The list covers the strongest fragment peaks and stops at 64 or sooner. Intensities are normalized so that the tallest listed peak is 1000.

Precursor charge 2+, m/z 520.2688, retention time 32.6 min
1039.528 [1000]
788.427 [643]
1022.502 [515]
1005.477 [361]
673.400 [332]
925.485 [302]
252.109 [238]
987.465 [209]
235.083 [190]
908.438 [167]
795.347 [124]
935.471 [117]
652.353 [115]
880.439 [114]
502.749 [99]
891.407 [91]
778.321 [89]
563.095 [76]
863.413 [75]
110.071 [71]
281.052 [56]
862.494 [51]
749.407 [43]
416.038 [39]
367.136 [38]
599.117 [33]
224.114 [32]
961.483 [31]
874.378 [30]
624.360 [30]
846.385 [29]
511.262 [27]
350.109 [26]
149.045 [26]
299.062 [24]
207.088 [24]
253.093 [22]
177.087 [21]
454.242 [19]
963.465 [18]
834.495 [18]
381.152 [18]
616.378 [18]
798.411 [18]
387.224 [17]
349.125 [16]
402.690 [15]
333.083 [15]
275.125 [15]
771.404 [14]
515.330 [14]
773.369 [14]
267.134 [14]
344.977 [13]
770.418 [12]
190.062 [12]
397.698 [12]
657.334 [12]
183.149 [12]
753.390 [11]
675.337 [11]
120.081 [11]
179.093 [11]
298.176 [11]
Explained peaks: [(515.330, "y4"), (616.378, "y5"), (673.400, "y6"), (788.427, "y7"), (925.485, "y8"), (252.109, "b2"), (367.136, "b3"), (795.347, "b7"), (908.438, "b8"), (770.418, "y7-H2O"), (771.404, "y7-NH3"), (454.242, "y8-H2O^2"), (235.083, "b2-NH3"), (349.125, "b3-H2O"), (350.109, "b3-NH3"), (778.321, "b7-NH3"), (891.407, "b8-NH3"), (224.114, "a2"), (880.439, "a8"), (511.262, "p-H2O^2"), (1039.528, "p"), (253.093, "int(HD)"), (110.071, "Imm-H")]
Best hit: NHDGTRNIL
Confidence: very high
PTMs: none | Calculated mass: 1038.5207 Da | Species: Homo sapiens | Measured neutral mass: 1038.523 Da | Residues whose order the peaks leave open: R6-N7

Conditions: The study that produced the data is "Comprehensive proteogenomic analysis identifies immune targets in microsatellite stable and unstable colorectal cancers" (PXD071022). The biological material was derived from Homo sapiens. The analysis was done without digesting the sample with a protease. MS/MS acquired on Orbitrap Ascend.